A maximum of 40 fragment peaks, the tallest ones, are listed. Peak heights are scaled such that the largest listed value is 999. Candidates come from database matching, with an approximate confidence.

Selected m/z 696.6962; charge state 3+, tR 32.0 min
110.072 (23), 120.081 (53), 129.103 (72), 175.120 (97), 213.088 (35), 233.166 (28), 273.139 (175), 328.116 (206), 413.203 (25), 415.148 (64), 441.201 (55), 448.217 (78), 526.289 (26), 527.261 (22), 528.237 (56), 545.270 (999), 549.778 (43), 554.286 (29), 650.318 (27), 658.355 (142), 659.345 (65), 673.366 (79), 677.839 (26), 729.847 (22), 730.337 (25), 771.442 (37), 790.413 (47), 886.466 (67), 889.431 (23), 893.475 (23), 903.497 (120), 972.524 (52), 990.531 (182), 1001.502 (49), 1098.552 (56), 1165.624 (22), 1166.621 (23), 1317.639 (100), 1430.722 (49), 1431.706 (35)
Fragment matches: 175.120 y1 | 448.217 y4 | 545.270 y5 | 273.139 y5^2 | 658.355 y6 | 771.442 y7 | 886.466 y8 | 1001.502 y9 | 1098.552 y10 | 549.778 y10^2 | 790.413 b7 | 903.497 b8 | 990.531 b9 | 1317.639 b12 | 1430.722 b13 | 527.261 y5-H2O | 972.524 b9-H2O | 650.318 b12-H2O^2 | 213.088 int(PD) | 328.116 int(PDD) | 413.203 int(LSPD) | 415.148 int(SPDD) | 441.201 int(PDDL) | 554.286 int(PDDLL) | 120.081 immonium F
Interpretation: KLFEQSGLSPDDLLPGTDR - firm, 99%
Mods: none
Mass error: +6.3 ppm
Share of listed intensity explained: 84%
Taxon: Nitratidesulfovibrio vulgaris
Precursor neutral mass: 2087.067 Da
Stretches of unproven order: K1-G7, G16-D18

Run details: Species listed for the study: Nitratidesulfovibrio vulgaris str. Hildenborough and Methanococcus maripaludis S2. Cleaved with trypsin. Note that the data were acquired on Orbitrap Exploris 480 with HCD fragmentation.